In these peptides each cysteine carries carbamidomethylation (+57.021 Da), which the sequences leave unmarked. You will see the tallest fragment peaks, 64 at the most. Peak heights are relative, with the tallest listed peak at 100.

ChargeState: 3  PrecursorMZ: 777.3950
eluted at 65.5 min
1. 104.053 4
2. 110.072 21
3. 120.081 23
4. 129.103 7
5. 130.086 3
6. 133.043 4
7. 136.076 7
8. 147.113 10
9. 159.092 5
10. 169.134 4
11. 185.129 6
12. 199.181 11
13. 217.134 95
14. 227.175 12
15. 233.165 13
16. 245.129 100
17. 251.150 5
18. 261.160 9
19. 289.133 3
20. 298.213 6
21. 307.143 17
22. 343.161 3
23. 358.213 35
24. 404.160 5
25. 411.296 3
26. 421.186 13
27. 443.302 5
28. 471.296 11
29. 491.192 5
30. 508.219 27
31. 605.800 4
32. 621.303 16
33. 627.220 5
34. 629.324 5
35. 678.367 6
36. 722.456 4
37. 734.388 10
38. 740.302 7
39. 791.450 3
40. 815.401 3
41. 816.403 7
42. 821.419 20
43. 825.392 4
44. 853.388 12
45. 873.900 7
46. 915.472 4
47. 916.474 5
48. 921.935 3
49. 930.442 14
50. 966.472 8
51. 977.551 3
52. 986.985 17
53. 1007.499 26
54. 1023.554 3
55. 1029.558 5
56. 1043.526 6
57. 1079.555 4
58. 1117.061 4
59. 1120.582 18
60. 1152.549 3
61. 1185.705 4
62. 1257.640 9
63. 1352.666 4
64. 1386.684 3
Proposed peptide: PFILLNDMEHLWSLLSNCK (confidence 99%)
Elemental formula: C106H164N26O29S2
Calculated mass: 2329.1599 Da
Explained intensity: 84%
Backbone bonds with an ion: 16 of 18
Protein match: Damage-control phosphatase ARMT1 (ARMT1, Q9H993)
Protein positions: 219-237
Taxon: Homo sapiens
Neutral mass: 2329.163 Da
Residues the ladder does not order: N6-M8
Fragment matches:
b2: 245.129
a2: 217.134
b3: 358.213
y4: 508.219
y8: 1007.499
imm(F): 120.081
imm(H): 110.072
y7: 821.419
y9: 1120.582
y16^2+: 986.985
y2: 307.143
y5: 621.303
y15^2+: 930.442
y3: 421.186
internal FI-28: 233.165
internal IL: 227.175
internal IL-28: 199.181
b4: 471.296
y6: 734.388
y1: 147.113
y10: 1257.640
internal FI: 261.160
y14^2+: 873.900
y1-18: 129.103
y17^2+: 1043.526
imm(W): 159.092
y3-17: 404.160
y4-17: 491.192
y10^2+: 629.324
a4: 443.302
internal HL: 251.150
b10^2+: 605.800
imm(C(cam)): 133.043
imm(M): 104.053
y18^2+: 1117.061
internal LND: 343.161
y11: 1386.684
y15-17^2+: 921.935
y2-18: 289.133
y1-17: 130.086

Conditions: The sample was taken from Homo sapiens. The sample: strain: HEK293; material: cells; method: SILAC labelling; fraction: 13. Cleaved with trypsin. Precursors were fragmented using HCD.